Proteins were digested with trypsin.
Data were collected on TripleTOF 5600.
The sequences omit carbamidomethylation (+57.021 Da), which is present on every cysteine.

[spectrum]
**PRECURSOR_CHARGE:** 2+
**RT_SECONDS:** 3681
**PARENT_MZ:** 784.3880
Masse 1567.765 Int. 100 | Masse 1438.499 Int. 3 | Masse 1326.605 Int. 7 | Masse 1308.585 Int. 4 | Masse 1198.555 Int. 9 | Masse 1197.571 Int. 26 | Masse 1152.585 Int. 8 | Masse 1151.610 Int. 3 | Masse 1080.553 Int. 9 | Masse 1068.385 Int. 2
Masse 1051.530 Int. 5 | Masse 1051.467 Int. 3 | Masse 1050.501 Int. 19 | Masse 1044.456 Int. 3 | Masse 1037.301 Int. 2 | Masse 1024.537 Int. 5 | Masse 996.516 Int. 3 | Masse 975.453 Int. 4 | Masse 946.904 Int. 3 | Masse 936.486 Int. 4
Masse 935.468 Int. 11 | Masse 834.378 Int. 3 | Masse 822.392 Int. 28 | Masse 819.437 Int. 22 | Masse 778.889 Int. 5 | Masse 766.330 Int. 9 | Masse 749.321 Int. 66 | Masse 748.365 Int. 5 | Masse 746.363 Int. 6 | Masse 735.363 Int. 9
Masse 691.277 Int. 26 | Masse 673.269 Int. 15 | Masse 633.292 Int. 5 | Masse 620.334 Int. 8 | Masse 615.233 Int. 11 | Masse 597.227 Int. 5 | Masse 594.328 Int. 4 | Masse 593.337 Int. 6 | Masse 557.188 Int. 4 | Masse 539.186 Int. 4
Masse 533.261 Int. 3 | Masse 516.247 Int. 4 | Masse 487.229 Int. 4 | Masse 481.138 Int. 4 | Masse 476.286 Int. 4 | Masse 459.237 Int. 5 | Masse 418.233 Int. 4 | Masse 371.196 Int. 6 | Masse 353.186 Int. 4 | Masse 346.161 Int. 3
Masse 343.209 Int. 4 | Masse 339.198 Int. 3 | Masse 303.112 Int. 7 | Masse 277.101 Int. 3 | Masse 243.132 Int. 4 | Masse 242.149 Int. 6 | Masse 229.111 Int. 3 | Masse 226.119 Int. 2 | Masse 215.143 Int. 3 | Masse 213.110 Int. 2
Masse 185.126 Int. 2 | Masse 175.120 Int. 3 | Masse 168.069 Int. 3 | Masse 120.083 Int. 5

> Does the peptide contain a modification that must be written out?
Modifications to report: none.

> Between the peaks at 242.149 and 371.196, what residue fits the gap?
Here the gap is 129.047, a match for glutamate (E) with its residue mass of 129.043.

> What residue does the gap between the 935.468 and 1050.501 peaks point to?
Gap: 115.033 | Match: aspartate (D) | Residue mass: 115.027

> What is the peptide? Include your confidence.
* GALEFDLSDGSSTIR [very likely]

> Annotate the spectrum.
120.083,F immonium
175.120,y1
242.149,b3
353.186,b4-H2O
371.196,b4
459.237,y9-H2O²⁺
476.286,y4
620.334,y6
633.292,b6
735.363,y7
746.363,b7
822.392,y8
935.468,y9
1050.501,y10
1197.571,y11
1308.585,y12-H2O
1326.605,y12
1567.765,p

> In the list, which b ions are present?
b3, b4, b6 and b7.

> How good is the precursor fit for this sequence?
Compared with the calculated m/z (784.3836), the error amounts to +5.7 ppm.

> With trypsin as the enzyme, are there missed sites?
Missed cleavages: none.